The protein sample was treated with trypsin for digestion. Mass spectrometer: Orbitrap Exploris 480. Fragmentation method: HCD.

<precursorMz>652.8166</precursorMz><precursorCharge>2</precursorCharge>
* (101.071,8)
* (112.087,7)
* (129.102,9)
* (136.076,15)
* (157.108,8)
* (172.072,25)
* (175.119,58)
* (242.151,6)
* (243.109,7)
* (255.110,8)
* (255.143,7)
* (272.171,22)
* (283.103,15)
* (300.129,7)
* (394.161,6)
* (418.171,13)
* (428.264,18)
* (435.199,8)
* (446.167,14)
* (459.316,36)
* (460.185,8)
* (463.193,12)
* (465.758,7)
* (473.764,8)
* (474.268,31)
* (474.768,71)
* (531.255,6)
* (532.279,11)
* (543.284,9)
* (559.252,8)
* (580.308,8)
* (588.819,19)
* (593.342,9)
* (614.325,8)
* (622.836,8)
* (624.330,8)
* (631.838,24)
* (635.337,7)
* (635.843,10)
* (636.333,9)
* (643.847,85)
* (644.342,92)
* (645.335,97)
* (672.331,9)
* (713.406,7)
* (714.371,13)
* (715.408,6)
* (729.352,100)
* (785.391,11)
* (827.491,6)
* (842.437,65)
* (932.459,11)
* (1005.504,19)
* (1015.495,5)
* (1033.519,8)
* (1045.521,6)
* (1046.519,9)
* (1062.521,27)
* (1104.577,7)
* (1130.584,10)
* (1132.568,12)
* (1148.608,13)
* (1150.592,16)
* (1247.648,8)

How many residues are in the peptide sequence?
It contains 13 residues.

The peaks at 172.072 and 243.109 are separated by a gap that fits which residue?
The residue matching the gap of 71.037 is alanine (A), residue mass 71.037.

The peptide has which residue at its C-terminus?
It is arginine (R).

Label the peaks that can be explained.
y1 175.12; y2 272.17; y4 428.26; y5 543.28; y6 672.33; y7 729.35; y8 842.44; y9 1005.50; y10 1062.52; b2 172.07; b3 243.11; b4 300.13; b5 463.19; y1-18 157.11; y2-17 255.14; b4-17 283.10; b5-17 446.17; b6-17 559.25; a5 435.20; imm(R-17) 112.09; imm(Y) 136.08

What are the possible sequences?
GNAGYIGEDGVPR 0.98

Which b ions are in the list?
b2, b3, b4 and b5.

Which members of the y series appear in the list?
y1, y2, y4, y5, y6, y7, y8, y9 and y10.

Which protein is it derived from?
1,4-dihydroxy-2-naphthoyl-CoA synthase (menB, B2UMY4), residues 82 to 94.